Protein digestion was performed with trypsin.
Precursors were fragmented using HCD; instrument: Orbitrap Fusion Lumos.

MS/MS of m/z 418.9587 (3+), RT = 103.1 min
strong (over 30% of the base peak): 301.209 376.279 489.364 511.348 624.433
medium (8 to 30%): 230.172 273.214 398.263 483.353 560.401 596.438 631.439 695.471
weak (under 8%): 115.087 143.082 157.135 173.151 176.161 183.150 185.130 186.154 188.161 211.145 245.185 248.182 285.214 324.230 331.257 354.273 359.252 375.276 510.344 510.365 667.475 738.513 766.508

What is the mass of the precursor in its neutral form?
1253.854 Da, from (m/z − 1.00728) × 3.

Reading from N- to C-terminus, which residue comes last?
That is lysine (K).

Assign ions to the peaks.
376.279 is y1 +K[TMT6plex] | 489.364 is y2 +L | 245.185 is y2++ | 560.401 is y3 +A | 631.439 is y4 +A | 301.209 is b1 +[TMT6plex]-A | 398.263 is b2 +P | 511.348 is b3 +L | 624.433 is b4 +L | 695.471 is b5 +A | 766.508 is b6 +A | 359.252 is y1-NH3 | 273.214 is a1 | 483.353 is a3 | 596.438 is a4 | 667.475 is a5 | 738.513 is a6 | 115.087 is AA-CO internal | 143.082 is AA internal | 157.135 is LA-CO internal | 183.150 is PL-CO internal | 185.130 is LA internal | 211.145 is PL internal | 324.230 is PLL internal | 230.172 is whole tag

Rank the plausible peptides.
* [TMT6plex]-APLLAALK[TMT6plex] (0.99)

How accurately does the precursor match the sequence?
From the calculated m/z, 418.9565, an error of +5.2 ppm follows.